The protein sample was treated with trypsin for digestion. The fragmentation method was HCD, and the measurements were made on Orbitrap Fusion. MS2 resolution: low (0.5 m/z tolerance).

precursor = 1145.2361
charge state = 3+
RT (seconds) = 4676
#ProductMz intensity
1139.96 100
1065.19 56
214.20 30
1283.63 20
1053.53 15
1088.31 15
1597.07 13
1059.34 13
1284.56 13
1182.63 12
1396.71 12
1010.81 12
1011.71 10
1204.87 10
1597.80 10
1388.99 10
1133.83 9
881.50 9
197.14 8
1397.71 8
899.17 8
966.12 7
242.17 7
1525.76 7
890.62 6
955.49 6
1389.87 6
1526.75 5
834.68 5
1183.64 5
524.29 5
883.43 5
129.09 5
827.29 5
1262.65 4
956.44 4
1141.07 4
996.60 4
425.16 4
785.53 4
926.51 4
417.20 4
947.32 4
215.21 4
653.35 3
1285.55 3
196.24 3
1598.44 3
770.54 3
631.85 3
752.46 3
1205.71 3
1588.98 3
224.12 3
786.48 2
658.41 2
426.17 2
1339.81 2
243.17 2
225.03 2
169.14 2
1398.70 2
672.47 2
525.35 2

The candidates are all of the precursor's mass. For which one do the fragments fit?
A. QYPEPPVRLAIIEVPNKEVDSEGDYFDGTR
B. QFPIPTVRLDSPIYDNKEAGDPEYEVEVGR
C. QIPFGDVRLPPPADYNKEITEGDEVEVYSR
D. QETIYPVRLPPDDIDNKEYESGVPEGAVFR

Answer C: QIPFGDVRLPPPADYNKEITEGDEVEVYSR. Looking at matched b and y ions, we get 2 for A, 2 for B, 21 for C and 3 for D.

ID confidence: confident, 99%
Peaks accounted for: [(1065.19, "y28+++"), (214.20, "a2"), (1283.63, "y11"), (1053.53, "y9"), (1597.07, "y28++"), (1284.56, "y11 13C"), (1182.63, "y10"), (1396.71, "y12"), (1010.81, "b18-H2O++"), (1204.87, "y21++"), (1388.99, "y24++"), (881.50, "y7"), (1397.71, "y12 13C"), (966.12, "y16++"), (242.17, "b2"), (1525.76, "y13"), (1526.75, "y13 13C"), (1183.64, "y10 13C"), (524.29, "y4"), (996.60, "y8"), (425.16, "y3"), (653.35, "y5"), (752.46, "y6"), (224.12, "b2-H2O"), (658.41, "b6")]